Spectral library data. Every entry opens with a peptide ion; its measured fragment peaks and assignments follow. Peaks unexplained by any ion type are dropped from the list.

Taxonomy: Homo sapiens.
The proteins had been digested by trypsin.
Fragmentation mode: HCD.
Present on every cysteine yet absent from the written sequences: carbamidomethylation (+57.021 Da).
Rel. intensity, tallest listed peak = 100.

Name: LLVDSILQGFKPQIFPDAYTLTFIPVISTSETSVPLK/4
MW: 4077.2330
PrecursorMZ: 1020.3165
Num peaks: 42
120.08 63 imm. F
129.10 12 y1-H2O
136.08 14 imm. Y
147.11 19 y1
169.13 25 internal PV-CO
183.15 9 internal IP-CO
197.13 51 internal PV
199.18 28 a2
211.14 7 internal IP
213.09 8 internal PD
226.12 8 internal PQ
227.18 34 b2
249.12 7 internal TF
284.12 17 internal PDA
310.21 14 internal IPV
326.24 8 b3
339.20 10 internal PQI
357.25 79 y3
397.24 6 internal PVIS
429.23 8 internal DSIL
441.27 7 b4
447.19 9 internal PDAY
456.32 13 y4
510.29 7 b5-H2O
528.30 10 b5
623.38 10 b6-H2O
641.39 15 b6
644.40 9 y6
679.38 23 y13^2+
754.47 9 b7
773.44 10 y7
860.47 16 y8
882.53 10 b8
961.51 16 y9
1048.55 28 y10
1086.63 10 b10
1161.63 20 y11
1214.70 8 b11
1357.76 100 y13
1552.90 8 b14
1699.99 11 b15
1700.95 10 y16-H2O
Conf.: high

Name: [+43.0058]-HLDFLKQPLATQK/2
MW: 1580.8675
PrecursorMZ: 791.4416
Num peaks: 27
110.07 100 imm. H
120.08 36 imm. F
129.10 74 y1-H2O
130.09 20 y1-NH3
147.11 34 y1
153.08 65 a1
181.07 81 b1
226.12 8 internal QP
230.11 13 internal TQ
257.16 18 y2-H2O
258.14 23 y2-NH3
275.17 11 y2
282.18 9 internal PLA
294.15 16 b2
376.22 18 y3
409.18 23 b3
447.26 16 y4
556.25 16 b4
639.38 11 y6-H2O
657.39 59 y6
767.44 9 y7-H2O
768.42 21 y7-NH3
913.54 13 y8
914.55 14 y8 M+1
1026.63 11 y9
1173.71 8 y10
1288.72 10 y11
Conf.: high

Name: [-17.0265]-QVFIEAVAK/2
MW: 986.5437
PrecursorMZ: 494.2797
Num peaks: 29
72.08 14 imm. V
84.05 2 a1
84.08 5 imm. K-NH3
86.10 100 imm. L/I
120.08 89 imm. F
129.10 11 y1-H2O
130.09 2 y1-NH3
147.11 13 y1
183.11 18 a2
211.11 3 b2
215.14 2 internal IE-CO
218.15 21 y2
233.16 28 internal FI-CO
242.15 11 internal AVA
243.13 3 internal IE
261.16 9 internal FI
300.16 3 internal EAV
314.17 2 internal IEA
317.22 10 y3
358.18 11 b3
371.19 4 internal EAVA
388.26 16 y4
389.22 9 y7^2+
443.26 9 a4
471.26 5 b4
499.29 6 y5-H2O
517.30 66 y5
630.38 28 y6
777.45 9 y7
Conf.: high

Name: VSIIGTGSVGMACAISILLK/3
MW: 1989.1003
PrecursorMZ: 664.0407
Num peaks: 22
104.05 39 imm. M
129.10 63 y1-H2O
130.09 59 y1-NH3
133.04 33 imm. C(cam)
147.11 100 y1
159.11 19 a2
187.11 25 b2
260.20 72 y2
282.18 61 b3-H2O
300.19 18 b3
314.21 25 internal SII
373.28 51 y3
413.27 7 b4
459.28 21 y8^2+
486.36 15 y4
573.40 45 y5
686.48 45 y6
757.52 48 y7
853.47 18 b10-H2O
917.55 48 y8
988.58 44 y9
1176.64 23 y11
Conf.: high